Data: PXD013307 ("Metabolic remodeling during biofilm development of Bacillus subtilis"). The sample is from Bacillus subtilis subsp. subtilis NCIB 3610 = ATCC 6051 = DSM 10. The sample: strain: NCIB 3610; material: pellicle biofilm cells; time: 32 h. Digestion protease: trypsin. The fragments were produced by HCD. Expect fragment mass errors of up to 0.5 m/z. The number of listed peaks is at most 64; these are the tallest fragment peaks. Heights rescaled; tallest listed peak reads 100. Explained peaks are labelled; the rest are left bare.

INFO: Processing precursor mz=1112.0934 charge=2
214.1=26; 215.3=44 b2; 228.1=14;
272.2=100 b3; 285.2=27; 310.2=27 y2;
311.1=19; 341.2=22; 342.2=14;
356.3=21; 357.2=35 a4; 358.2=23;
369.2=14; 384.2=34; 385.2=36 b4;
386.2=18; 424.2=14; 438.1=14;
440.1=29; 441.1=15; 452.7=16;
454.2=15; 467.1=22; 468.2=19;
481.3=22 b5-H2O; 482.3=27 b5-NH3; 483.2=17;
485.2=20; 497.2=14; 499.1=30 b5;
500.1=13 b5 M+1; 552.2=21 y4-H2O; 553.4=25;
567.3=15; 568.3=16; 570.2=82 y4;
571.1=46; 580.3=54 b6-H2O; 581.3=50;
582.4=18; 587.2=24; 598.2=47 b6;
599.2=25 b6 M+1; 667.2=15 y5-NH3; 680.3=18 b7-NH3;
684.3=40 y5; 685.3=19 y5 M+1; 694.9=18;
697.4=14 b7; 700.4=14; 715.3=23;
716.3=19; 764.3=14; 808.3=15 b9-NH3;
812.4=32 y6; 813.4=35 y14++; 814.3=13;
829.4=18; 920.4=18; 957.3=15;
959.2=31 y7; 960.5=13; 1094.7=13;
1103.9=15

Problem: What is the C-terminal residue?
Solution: Lysine, written K.

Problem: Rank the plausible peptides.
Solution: TLGINVVGAPENVFKNPYYK [0.99]

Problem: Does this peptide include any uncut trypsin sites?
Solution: The number of missed sites is 1: after K15.